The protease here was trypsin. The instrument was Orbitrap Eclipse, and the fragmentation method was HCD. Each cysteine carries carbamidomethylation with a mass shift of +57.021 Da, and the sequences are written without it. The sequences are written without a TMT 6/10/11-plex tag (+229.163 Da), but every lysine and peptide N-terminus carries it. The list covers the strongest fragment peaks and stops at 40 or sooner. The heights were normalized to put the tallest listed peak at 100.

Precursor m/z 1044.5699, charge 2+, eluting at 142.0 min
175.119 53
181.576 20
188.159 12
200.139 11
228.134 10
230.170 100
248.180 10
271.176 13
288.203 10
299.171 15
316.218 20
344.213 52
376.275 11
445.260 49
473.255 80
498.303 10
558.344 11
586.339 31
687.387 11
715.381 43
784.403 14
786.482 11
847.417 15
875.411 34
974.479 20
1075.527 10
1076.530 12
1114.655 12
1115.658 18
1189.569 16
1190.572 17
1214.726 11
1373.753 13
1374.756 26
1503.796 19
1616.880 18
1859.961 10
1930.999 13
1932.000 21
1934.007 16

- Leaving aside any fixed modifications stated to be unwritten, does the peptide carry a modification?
  Modifications to report: none.

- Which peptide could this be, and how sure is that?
  NELECVTNISLANIIR
How sure: firm

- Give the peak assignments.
  175.119 y1; 200.139 internal-NI-CO; 228.134 internal-NI; 230.170 whole tag; 271.176 y2-NH3; 288.203 y2; 299.171 internal-LAN; 316.218 a1; 344.213 b1; 445.260 a2; 473.255 b2; 498.303 y4-NH3; 558.344 a3; 586.339 b3; 687.387 y12 2+; 715.381 b4; 786.482 y7; 847.417 a5; 875.411 b5; 974.479 b6; 1075.527 b7; 1076.530 b7 M+1; 1114.655 y10; 1189.569 b8; 1190.572 b8 M+1; 1373.753 y12

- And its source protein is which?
  Actin-binding protein WASF1 (Wasf1, Q8R5H6), residues 24 to 39.

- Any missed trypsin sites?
  There are none.